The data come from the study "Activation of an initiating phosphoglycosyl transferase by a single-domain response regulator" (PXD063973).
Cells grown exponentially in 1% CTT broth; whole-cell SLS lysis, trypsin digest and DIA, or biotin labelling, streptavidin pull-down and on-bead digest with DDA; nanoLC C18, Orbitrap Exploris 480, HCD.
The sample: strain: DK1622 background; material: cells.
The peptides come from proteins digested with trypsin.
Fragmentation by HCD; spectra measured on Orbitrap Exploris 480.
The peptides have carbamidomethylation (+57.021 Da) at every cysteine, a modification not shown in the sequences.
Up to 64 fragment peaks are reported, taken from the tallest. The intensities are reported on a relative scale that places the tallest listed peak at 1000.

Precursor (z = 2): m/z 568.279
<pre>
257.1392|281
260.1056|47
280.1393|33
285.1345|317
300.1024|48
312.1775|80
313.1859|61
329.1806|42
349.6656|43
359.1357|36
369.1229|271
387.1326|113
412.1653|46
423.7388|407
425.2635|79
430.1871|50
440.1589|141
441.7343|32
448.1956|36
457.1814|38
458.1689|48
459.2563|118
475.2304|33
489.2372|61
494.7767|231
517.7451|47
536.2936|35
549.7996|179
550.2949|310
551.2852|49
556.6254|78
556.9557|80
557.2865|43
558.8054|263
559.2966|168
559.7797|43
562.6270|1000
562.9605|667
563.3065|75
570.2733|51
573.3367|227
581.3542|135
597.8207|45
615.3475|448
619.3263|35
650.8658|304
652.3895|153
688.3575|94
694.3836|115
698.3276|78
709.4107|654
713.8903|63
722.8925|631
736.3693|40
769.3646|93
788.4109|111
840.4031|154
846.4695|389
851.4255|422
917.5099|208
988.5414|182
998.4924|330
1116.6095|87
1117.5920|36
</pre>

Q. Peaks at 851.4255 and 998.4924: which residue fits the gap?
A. With a residue mass of 147.0684, phenylalanine (F) matches the gap of 147.0669.

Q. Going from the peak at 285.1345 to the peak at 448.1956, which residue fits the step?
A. Measured gap 163.0611 versus residue mass 163.0633: a match to tyrosine (Y).

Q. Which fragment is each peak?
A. 573.34 -> y5, 688.36 -> y6, 851.43 -> y7, 998.49 -> y8, 285.13 -> b2, 448.20 -> b3, 430.19 -> b3-18, 257.14 -> a2

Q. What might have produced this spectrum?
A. HFYDTPTVR
Probability correct: 0.99

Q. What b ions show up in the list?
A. b2 and b3.